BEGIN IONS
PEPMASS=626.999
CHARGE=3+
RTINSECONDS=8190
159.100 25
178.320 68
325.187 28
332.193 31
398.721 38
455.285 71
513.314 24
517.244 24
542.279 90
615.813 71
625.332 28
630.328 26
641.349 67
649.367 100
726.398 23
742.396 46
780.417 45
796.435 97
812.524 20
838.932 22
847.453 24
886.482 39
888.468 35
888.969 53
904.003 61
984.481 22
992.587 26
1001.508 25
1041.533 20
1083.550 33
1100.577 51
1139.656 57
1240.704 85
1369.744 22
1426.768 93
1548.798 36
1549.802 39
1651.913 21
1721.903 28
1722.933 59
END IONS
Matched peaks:
- y5, 649.367
- y5++, 325.187
- y6 +F, 796.435
- y6++, 398.721
- y11++, 625.332
- z1 +R, 159.100
- z6, 780.417
- z14, 1548.798
- z15++ +Q, 838.932
- z16++ +V, 888.468
- b5, 517.244
- b6 +L, 630.328
- b10, 984.481
- b11 +V, 1083.550
- c3 +SVQ, 332.193
- c9, 886.482
- c10 +D, 1001.508
- c11 +V, 1100.577
- c16, 1721.903
- z14+H, 1549.802
- z16++ M+1, 888.969
ID: SVQAMLPAADVFPYTIR, 99%
Modifications: none
Elemental formula: C86H135N21O24S
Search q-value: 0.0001
Observed mass: 1877.975 Da
Order taken from the database: A4-M5, P7-A9, P13-I16

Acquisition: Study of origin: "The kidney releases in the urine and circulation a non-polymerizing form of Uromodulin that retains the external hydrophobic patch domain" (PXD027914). The sample: organism: Homo sapiens; method: Orbitrap Fusion Lumos, trypsin digest, EThcD. Proteins were proteolysed with trypsin. Fragmented by EThcD.